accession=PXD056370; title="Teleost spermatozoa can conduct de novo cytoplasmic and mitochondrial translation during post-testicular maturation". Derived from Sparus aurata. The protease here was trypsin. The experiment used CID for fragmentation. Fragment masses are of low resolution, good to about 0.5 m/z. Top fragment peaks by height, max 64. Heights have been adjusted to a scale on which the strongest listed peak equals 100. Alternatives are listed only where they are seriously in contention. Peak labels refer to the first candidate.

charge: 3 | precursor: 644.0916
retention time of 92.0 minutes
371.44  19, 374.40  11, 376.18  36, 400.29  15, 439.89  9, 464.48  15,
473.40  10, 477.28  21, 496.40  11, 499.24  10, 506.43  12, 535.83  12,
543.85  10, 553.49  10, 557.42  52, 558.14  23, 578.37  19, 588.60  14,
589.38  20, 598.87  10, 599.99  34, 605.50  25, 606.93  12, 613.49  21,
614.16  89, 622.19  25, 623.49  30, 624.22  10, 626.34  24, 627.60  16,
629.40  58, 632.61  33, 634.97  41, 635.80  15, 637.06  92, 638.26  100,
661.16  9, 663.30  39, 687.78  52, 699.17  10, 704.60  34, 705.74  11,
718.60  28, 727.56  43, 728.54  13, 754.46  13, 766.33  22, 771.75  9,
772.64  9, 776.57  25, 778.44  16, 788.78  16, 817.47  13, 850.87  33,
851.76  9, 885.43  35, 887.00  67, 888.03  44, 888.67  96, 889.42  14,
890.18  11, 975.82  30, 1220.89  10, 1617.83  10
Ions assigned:
376.18 → y(1) +K[TMT6plex]
477.28 → y(2) +T
605.50 → y(3) +Q
704.60 → y(4) +V
817.47 → y(5) +L
975.82 → y(7) +GT
766.33 → y(10)++ +VVK[TMT6plex]
400.29 → b(2) +[TMT6plex]-GL
557.42 → b(7)++
614.16 → b(8)++ +L
663.30 → b(9)++ +V
727.56 → b(10)++ +Q
778.44 → b(11)++ +T
718.60 → b(10)-H2O++
638.26 → p-H2O+++
705.74 → y(4) iso1
Putative peptide: [TMT6plex]-GLVVK[TMT6plex]GTLVQTK[TMT6plex]
How sure: 0.99
PTMs: a TMT 6/10/11-plex tag on the N-terminus, a TMT 6/10/11-plex tag on K5 and a TMT 6/10/11-plex tag on K12
Chemical formula: C80[13C]12H163N18[15N]3O22
Mass error: -3.4 ppm
Backbone bonds with an ion: 7 of 11